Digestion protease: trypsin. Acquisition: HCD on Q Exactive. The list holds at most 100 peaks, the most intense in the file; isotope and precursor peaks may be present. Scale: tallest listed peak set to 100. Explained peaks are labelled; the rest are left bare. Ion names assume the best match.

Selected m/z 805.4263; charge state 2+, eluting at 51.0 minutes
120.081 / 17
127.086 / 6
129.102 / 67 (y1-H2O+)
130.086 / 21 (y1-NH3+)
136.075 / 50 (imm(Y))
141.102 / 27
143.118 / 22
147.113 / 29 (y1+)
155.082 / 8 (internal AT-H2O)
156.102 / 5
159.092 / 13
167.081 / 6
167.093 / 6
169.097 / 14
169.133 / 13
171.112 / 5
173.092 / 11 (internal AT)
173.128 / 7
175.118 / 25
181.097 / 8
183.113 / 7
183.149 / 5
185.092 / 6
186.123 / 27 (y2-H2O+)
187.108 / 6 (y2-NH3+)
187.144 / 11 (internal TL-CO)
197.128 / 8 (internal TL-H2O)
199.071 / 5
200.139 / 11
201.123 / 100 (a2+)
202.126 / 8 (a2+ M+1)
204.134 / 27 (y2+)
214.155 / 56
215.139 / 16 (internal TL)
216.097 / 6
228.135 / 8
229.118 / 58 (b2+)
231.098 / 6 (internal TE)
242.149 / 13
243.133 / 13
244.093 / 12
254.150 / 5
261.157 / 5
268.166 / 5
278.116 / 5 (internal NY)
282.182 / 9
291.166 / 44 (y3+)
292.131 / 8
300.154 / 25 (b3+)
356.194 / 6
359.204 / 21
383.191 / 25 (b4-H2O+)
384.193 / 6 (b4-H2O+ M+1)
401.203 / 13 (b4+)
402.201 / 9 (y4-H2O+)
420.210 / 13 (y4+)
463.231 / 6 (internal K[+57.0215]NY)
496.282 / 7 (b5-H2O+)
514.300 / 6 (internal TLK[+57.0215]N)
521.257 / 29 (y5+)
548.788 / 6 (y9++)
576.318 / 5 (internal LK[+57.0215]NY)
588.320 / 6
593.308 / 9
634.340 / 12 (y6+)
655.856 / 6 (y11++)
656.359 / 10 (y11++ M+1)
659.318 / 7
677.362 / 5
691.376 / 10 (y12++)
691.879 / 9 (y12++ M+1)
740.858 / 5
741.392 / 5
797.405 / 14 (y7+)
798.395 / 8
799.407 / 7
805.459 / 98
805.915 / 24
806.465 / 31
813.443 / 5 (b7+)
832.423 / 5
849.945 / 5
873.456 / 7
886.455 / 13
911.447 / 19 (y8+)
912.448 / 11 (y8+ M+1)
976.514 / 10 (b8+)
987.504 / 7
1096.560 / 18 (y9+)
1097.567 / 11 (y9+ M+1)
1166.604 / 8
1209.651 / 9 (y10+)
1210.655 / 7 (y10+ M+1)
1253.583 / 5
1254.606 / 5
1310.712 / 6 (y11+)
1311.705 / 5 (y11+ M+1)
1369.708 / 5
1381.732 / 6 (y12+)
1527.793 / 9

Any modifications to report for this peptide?
Yes. Modification list: carbamidomethylation on K6.

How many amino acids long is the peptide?
A total of 14 residues.

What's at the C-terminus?
K, that is, lysine.

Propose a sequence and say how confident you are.
DIATLK[+57.0215]NYITESGK, 90%

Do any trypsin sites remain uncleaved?
None were missed.

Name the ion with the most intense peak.
The peak at m/z 201.123 is a2+: the first 2 residues (DI), charge 1+, minus CO.

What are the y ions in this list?
y1, y2, y3, y4, y5, y6, y7, y8, y9, y10, y11 and y12.

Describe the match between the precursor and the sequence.
The mass error is +1.3 ppm, as the calculated m/z is 805.4252.